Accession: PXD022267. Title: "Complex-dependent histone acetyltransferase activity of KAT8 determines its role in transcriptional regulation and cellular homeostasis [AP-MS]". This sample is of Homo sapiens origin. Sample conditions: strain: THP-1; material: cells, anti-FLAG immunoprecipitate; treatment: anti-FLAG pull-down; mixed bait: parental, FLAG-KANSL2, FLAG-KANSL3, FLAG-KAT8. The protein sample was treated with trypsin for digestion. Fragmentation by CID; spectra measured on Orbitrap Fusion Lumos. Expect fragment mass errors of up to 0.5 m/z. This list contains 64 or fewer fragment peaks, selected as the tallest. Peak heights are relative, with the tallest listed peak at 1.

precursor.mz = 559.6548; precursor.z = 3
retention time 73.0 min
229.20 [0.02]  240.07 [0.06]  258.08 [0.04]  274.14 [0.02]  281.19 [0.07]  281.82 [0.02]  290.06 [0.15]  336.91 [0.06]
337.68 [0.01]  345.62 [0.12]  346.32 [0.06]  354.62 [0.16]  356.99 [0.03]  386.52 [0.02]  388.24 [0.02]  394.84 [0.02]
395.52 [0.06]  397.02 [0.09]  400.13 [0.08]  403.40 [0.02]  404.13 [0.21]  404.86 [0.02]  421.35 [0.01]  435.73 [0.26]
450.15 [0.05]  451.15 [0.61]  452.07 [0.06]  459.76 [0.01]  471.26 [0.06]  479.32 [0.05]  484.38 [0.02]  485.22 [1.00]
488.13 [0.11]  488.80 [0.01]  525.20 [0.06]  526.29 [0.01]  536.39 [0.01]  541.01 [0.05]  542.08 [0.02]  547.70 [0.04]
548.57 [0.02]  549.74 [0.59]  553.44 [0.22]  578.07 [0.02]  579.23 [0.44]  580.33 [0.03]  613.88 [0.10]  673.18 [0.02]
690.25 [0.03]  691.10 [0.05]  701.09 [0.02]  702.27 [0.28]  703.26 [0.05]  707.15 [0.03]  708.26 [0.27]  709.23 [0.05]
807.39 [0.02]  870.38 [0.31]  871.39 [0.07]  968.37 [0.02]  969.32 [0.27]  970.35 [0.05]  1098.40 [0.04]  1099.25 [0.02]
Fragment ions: y_1 +K(tmtpro) at 451.15 | y_2 +Q at 579.23 | y_2++ at 290.06 | y_3 +E at 708.26 | y_3++ at 354.62 | y_4 +V at 807.39 | y_4++ at 404.13 | y_6++ +PA at 488.13 | b_3 +(tmtpro)-AYY at 702.27 | b_4++ +P at 400.13 | b_5 +A at 870.38 | b_5++ at 435.73 | b_6 +V at 969.32 | b_6++ at 485.22 | b_7 +E at 1098.40 | b_7++ at 549.74 | b_8++ +Q at 613.88 | y_3-H2O at 690.25 | precursor-H2O+++ at 553.44 | y_1 isotope at 452.07 | y_2 isotope at 580.33 | b_3 isotope at 703.26 | y_3 isotope at 709.23 | b_5 isotope at 871.39 | b_6 isotope at 970.35 | b_7 isotope at 1099.25
Top candidate: (tmtpro)-AYYPAVEQK(tmtpro)
Assignment confidence: high, 99%
Runners-up: nothing close
PTMs: a TMTpro tag on the N-terminus and a TMTpro tag on K9
Molecular formula: C66[13C]14H123N13[15N]4O21
Monoisotopic mass: 1675.9431 Da
Error: -0.3 ppm
Cleavages seen: 6 of 8
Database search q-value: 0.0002
Measured neutral mass: 1675.943 Da
Order not fixed by the main ion series: A1-Y3